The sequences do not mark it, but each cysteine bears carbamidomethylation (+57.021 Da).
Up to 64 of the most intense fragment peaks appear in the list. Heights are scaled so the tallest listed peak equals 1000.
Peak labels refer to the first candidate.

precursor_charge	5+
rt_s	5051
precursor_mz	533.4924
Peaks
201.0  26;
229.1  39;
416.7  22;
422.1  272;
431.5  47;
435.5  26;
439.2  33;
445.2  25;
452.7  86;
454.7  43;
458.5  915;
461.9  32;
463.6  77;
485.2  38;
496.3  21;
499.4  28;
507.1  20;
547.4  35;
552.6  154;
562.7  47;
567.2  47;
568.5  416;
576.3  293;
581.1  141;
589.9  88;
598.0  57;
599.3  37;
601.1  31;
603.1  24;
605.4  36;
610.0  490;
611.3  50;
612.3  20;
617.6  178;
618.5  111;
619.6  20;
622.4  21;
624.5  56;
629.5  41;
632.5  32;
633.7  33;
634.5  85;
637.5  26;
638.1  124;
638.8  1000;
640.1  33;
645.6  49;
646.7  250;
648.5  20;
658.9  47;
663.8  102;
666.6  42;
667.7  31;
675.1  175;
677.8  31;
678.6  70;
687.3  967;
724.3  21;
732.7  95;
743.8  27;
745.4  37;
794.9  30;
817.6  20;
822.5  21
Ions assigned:
b(2): 229.1
y(13)(3+): 458.5
y(10)(2+): 552.6
b(10)(2+): 589.9
y(11)(2+): 610.0
b(5): 617.6
y(12)(2+): 638.8
b(11)(2+): 646.7
y(13)(2+): 687.3
b(6): 745.4
Match: IDLKFQGKTFLPGDGGLVKRTVNC [very likely]
Monoisotopic mass: 2662.4265 Da
Error: -0.3 ppm
Backbone bonds with an ion: 8 of 23
Measured neutral mass: 2662.426 Da

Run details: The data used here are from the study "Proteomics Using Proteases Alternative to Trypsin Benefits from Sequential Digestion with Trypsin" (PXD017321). The sample material stems from Schizosaccharomyces pombe OY26. Sample details: strain: oy26; material: whole cell lysate; extract: in-gel digest with GluC. Protease used: Glu-C. Instrument and fragmentation method: LTQ Orbitrap Elite, CID. Fragment masses are of low resolution, good to about 0.5 m/z.